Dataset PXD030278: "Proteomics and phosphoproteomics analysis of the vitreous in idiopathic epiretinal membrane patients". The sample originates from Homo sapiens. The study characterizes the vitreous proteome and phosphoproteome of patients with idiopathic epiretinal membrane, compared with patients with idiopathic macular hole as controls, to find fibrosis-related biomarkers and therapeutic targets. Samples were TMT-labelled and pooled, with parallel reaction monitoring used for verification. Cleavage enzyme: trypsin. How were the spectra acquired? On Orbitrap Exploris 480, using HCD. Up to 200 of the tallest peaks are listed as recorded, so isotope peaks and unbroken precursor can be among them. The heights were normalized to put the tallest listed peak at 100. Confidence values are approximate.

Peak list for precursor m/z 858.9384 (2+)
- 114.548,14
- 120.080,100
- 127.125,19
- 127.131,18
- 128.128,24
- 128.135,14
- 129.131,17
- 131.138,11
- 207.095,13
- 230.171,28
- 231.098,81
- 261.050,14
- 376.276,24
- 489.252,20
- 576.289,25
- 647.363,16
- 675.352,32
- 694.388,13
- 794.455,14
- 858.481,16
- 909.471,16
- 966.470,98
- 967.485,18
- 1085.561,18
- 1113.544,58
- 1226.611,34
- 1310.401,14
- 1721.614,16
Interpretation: (tmt)-GSDSVFSGFLLFPD (confidence 0.99)
Formula: C78[13C]4H118N15[15N]O24 | Calculated monoisotopic mass: 1715.8609 Da | Error: +0.8 ppm | Matched intensity: 69% | Bond coverage: 6 of 13 | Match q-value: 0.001 | Protein match: Complement C1q subcomponent subunit C (C1QC, P02747) | Protein positions: 232-245 | Neutral mass: 1715.862 Da | Cleavage: one end was not made by the enzyme
Fragment ions: 231.098 is y2; 489.252 is b3; 576.289 is b4; 675.352 is b5; 966.470 is b8; 1113.544 is b9; 120.080 is immonium F; 230.171 is whole tag; 127.125 is tag reporter; 127.131 is tag reporter; 128.128 is tag reporter; 128.135 is tag reporter; 129.131 is tag reporter; 131.138 is tag reporter